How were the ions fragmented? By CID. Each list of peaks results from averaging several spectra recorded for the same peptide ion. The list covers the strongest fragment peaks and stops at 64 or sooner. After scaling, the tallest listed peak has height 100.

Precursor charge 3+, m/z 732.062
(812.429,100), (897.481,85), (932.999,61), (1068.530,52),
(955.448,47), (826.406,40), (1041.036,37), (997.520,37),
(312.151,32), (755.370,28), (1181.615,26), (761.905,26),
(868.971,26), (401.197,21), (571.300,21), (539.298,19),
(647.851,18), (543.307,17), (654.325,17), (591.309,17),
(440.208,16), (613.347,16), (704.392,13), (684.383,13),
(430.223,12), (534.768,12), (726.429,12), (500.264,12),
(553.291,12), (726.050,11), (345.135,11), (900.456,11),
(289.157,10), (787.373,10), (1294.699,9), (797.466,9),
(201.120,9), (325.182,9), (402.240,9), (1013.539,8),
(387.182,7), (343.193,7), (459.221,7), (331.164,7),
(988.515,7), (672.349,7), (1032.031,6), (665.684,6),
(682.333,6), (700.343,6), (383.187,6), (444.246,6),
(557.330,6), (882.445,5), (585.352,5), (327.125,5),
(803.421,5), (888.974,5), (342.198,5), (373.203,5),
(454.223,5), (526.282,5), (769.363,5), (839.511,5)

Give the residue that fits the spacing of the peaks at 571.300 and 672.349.
With a residue mass of 101.048, threonine (T) matches the gap of 101.049.

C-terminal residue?
Arginine [R].

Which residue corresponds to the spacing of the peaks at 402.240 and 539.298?
The spacing of 137.058 matches histidine (H), whose residue mass is 137.059.

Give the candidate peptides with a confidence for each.
  LSEAGITDLLILEATDHIGGR	near certain, 99%

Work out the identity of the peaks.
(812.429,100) [y15 2+], (897.481,85) [y17 2+], (932.999,61) [y18 2+], (1068.530,52) [y10],
(955.448,47) [y9], (826.406,40) [y8], (1041.036,37) [y20 2+], (997.520,37) [y19 2+],
(312.151,32) [b3-H2O], (755.370,28) [y7], (1181.615,26) [y11], (761.905,26) [y14 2+],
(868.971,26) [y16 2+], (401.197,21) [b4], (571.300,21) [b6], (539.298,19) [y5],
(647.851,18) [y12 2+], (543.307,17) [a6], (654.325,17) [y6], (591.309,17) [y11 2+],
(440.208,16) [b5-H2O], (613.347,16) [?], (704.392,13) [y13 2+], (684.383,13) [?],
(430.223,12) [?], (534.768,12) [y10 2+], (726.429,12) [?], (500.264,12) [?],
(553.291,12) [b6-H2O], (726.050,11) [p-H2O 3+], (345.135,11) [internal SEAG], (900.456,11) [b9],
(289.157,10) [y3], (787.373,10) [b8], (1294.699,9) [y12], (797.466,9) [?],
(201.120,9) [b2], (325.182,9) [?], (402.240,9) [y4], (1013.539,8) [b10],
(387.182,7) [internal GITD], (343.193,7) [internal AGIT], (459.221,7) [?], (331.164,7) [?],
(988.515,7) [y19-H2O 2+], (672.349,7) [b7], (1032.031,6) [y20-H2O 2+], (665.684,6) [?],
(682.333,6) [?], (700.343,6) [?], (383.187,6) [b4-H2O], (444.246,6) [?],
(557.330,6) [?], (882.445,5) [b9-H2O], (585.352,5) [?], (327.125,5) [?],
(803.421,5) [y15-H2O 2+], (888.974,5) [y17-NH3 2+], (342.198,5) [internal DLL], (373.203,5) [a4],
(454.223,5) [?], (526.282,5) [?], (769.363,5) [b8-H2O], (839.511,5) [?]

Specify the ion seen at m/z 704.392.
That's y13 2+ at m/z 704.392, in other words the last 13 residues (LLILEATDHIGGR), charge 2+.